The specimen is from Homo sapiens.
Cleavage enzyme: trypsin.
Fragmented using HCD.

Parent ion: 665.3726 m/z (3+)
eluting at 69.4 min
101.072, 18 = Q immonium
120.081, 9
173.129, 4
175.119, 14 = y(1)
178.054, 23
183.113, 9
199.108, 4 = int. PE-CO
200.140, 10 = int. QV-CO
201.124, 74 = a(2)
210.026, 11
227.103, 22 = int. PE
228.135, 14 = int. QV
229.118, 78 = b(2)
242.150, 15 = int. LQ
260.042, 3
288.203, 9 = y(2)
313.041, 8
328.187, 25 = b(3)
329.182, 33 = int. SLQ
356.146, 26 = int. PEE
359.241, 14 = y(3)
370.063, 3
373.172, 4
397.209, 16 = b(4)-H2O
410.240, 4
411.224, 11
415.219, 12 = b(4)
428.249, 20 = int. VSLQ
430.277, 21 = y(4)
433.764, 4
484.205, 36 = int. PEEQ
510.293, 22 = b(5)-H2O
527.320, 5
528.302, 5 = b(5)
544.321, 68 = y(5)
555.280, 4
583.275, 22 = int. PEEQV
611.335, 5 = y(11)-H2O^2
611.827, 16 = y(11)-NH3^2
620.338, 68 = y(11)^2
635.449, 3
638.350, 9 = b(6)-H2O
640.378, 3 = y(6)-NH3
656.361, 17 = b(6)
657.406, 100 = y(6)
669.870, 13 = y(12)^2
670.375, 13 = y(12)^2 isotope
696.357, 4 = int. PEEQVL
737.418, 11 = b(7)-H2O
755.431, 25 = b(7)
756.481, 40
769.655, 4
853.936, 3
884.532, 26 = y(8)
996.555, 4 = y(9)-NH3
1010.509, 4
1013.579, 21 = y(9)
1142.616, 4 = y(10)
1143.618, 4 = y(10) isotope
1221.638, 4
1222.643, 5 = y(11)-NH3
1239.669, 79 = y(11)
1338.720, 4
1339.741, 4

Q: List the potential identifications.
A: DLVSLQVPEEQVLNAALR, probability 99%